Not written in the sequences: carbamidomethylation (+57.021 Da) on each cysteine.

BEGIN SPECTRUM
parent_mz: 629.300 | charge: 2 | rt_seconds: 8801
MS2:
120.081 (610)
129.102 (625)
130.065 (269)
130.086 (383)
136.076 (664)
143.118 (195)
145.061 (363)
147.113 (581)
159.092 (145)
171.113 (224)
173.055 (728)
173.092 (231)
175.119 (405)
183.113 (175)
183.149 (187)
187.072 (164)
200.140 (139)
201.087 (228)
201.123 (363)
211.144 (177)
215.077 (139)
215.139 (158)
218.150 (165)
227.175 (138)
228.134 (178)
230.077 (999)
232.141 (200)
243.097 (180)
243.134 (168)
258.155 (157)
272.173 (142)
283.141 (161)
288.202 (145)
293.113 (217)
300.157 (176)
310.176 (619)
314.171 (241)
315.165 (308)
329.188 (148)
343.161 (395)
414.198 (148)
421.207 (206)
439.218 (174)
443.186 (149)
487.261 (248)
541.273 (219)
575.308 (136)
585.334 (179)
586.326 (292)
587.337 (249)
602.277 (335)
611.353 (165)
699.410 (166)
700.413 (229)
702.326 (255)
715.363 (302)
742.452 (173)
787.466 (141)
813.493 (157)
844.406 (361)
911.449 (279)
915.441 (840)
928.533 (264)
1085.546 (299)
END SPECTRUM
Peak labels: 129.10 = y(1)-H2O | 130.09 = y(1)-NH3 | 136.08 = imm(Y) | 143.12 = int. GL-CO | 145.06 = a(1) | 147.11 = y(1) | 171.11 = int. GL | 173.06 = b(1) | 173.09 = int. AE-CO | 201.09 = int. AE | 215.14 = int. EL-CO | 230.08 = b(2) | 243.13 = int. EL | 293.11 = int. YE | 310.18 = y(2) | 314.17 = int. LAE | 315.17 = a(3) | 343.16 = b(3) | 414.20 = b(4) | 421.21 = y(3)-H2O | 439.22 = y(3) | 602.28 = y(4) | 715.36 = y(5) | 844.41 = y(6) | 915.44 = y(7) | 1085.55 = y(9)
Peptide matches:
1. [Carbamyl]-EGLAELYEYK: 0.99
PTMs: carbamylation on the N-terminus
Bonds covered: 9 of 9
Protein: Cytoskeleton-associated protein 5 (CKAP5, Q14008)
Species: Homo sapiens
Precursor neutral mass: 1256.585 Da

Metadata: The sample was obtained from Homo sapiens. Conditions of this sample: run type: fraction series; strain: HEK293; material: cells; dose: 250 µg peptide; fraction: 01. Digestion: trypsin. The data were collected using HCD fragmentation.